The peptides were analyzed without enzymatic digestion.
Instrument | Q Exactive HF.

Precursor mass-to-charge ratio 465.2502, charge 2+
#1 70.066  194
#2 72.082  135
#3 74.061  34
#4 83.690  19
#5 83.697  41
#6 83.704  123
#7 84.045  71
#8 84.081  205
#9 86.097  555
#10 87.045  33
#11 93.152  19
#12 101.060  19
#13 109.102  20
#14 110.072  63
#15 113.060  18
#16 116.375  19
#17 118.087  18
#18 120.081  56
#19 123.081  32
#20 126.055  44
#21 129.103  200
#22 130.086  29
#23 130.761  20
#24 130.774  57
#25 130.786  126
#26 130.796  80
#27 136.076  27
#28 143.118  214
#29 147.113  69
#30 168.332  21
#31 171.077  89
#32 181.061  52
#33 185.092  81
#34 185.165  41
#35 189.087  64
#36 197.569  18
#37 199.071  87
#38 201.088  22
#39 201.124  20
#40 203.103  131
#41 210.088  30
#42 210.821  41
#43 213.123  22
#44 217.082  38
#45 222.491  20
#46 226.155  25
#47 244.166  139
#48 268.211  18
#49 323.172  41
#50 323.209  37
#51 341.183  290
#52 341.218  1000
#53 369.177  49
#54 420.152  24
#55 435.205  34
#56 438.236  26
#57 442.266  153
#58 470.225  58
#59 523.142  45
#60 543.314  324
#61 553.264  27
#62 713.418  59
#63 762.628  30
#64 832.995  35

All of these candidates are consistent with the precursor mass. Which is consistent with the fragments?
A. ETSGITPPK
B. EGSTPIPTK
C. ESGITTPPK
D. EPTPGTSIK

The peptide is ESGITTPPK (C).

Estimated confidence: 99%
Annotated peaks:
341.218 → y3
86.097 → imm(L/I)
543.314 → y5
84.081 → imm(K-NH3)
129.103 → y1-H2O
70.066 → imm(P)
442.266 → y4
244.166 → y2
203.103 → internal TT
199.071 → b2-H2O
185.092 → internal TT-H2O
84.045 → imm(E-H2O)
147.113 → y1
189.087 → a2
713.418 → y7
470.225 → b5-H2O
369.177 → b4-H2O
217.082 → b2
323.209 → y3-H2O
74.061 → imm(T)
130.086 → y1-NH3
226.155 → y2-H2O
213.123 → y4-NH3 2+